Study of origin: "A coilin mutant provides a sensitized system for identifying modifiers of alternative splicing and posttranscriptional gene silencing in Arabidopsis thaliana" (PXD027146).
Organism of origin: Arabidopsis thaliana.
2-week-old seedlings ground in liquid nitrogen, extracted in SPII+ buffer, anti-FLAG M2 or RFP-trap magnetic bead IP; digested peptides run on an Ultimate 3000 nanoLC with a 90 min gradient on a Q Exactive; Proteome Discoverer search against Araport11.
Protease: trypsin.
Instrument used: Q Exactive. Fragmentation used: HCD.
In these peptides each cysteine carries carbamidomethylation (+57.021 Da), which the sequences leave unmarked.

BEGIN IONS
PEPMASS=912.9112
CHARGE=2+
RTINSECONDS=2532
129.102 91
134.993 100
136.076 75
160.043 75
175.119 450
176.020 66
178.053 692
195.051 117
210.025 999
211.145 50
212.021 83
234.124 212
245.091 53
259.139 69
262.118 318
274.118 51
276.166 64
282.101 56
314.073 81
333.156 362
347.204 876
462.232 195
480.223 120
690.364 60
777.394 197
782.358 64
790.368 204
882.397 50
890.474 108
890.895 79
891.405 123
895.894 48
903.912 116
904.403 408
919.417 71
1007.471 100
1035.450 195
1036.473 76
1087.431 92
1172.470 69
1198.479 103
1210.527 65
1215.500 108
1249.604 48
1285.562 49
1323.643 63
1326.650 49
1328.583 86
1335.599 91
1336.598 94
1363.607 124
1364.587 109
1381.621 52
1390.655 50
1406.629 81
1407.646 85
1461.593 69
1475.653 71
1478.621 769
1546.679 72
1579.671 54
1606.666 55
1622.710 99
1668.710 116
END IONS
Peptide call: no peptide assigned
Observed mass: 1823.808 Da